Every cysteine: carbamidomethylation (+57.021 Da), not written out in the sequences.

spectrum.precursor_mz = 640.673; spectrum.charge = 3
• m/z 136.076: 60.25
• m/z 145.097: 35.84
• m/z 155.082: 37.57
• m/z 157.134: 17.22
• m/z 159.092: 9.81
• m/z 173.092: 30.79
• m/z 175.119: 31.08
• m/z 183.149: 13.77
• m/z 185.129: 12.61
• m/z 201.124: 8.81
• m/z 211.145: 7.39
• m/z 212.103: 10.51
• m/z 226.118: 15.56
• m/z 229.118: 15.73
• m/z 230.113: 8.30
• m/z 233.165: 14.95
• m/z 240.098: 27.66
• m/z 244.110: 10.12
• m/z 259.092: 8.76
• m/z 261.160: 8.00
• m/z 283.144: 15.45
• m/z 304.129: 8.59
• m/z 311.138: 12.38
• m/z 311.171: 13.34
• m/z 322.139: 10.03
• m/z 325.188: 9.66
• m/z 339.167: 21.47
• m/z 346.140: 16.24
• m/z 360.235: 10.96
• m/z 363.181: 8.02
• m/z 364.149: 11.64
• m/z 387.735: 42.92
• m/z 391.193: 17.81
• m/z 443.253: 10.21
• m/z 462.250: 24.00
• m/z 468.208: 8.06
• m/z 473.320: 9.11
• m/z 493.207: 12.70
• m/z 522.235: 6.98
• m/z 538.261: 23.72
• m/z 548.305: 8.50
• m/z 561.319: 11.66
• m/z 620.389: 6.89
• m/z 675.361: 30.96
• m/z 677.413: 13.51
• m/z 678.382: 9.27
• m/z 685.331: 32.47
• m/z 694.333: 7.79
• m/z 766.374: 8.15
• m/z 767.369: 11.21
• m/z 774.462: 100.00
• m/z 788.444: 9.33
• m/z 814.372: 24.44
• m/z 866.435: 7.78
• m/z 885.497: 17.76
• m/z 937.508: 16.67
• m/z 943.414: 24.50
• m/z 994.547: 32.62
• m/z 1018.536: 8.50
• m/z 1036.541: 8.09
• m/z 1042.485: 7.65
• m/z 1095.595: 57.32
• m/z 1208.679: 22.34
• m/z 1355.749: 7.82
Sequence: ATAGTYFITGYPGFIGKR (weak) / ATAGTYFLTGYPGFIGKR (weak)
Mass alone cannot separate the I and L versions.
Precursor neutral mass: 1918.997 Da
Fragment annotation (first sequence): immonium Y at 136.08, a2 at 145.10, b2-H2O at 155.08, b2 at 173.09, y1 at 175.12, int TAG-H2O at 212.10, b3-H2O at 226.12, int TAG at 230.11, int FI-CO at 233.17, int FI at 261.16, b4-H2O at 283.14, int GTY-H2O at 304.13, int YF at 311.14, int GTY at 322.14, y3 at 360.24, y7++ at 387.74, y4 at 473.32, y10++ at 548.31, y5 at 620.39, y6 at 677.41, y12++ at 678.38, y7 at 774.46, y9 at 994.55, y10 at 1095.60, y11 at 1208.68, y12 at 1355.75

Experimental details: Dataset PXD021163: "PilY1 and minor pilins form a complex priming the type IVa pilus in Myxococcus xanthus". Material from Myxococcus xanthus DK 1622 was analysed. Digested with trypsin. Note that the instrument was Q Exactive.